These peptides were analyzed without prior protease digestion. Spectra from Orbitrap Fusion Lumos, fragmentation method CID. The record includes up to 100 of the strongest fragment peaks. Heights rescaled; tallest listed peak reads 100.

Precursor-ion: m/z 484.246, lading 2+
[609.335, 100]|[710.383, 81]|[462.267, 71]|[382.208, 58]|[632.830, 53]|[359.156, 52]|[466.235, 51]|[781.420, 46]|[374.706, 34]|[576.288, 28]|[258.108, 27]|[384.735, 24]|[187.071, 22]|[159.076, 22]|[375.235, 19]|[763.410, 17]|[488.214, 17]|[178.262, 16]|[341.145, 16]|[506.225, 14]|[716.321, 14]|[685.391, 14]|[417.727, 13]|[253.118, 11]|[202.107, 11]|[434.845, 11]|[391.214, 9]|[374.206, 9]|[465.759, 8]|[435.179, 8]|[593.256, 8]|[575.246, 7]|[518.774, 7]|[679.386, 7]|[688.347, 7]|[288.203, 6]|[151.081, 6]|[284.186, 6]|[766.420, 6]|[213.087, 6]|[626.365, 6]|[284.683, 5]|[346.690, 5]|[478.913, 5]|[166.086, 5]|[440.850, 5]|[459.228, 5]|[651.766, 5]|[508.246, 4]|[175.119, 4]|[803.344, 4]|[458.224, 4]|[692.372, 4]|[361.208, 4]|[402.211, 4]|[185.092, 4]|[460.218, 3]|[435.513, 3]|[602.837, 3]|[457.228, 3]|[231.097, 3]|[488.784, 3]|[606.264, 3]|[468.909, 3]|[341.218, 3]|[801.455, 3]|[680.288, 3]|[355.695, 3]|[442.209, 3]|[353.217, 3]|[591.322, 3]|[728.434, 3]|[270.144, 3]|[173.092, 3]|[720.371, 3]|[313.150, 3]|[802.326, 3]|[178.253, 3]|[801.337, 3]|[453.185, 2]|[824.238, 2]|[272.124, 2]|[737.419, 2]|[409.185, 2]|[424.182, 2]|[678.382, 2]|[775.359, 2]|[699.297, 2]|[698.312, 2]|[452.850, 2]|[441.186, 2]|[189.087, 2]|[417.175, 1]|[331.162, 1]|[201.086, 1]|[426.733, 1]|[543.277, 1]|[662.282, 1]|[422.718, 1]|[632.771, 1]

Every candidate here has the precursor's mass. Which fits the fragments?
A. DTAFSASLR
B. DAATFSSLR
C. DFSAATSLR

The answer is DAATFSSLR, option B.

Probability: 0.99
Marked peaks: 175.119 = y1 | 288.203 = y2 | 375.235 = y3 | 462.267 = y4 | 609.335 = y5 | 710.383 = y6 | 355.695 = y6^2+ | 781.420 = y7 | 391.214 = y7^2+ | 426.733 = y8^2+ | 187.071 = b2 | 258.108 = b3 | 359.156 = b4 | 506.225 = b5 | 593.256 = b6 | 680.288 = b7 | 591.322 = y5-H2O | 692.372 = y6-H2O | 346.690 = y6-H2O^2+ | 763.410 = y7-H2O | 382.208 = y7-H2O^2+ | 417.727 = y8-H2O^2+ | 341.145 = b4-H2O | 488.214 = b5-H2O | 575.246 = b6-H2O | 662.282 = b7-H2O | 775.359 = b8-H2O | 159.076 = a2 | 331.162 = a4 | 173.092 = int. AT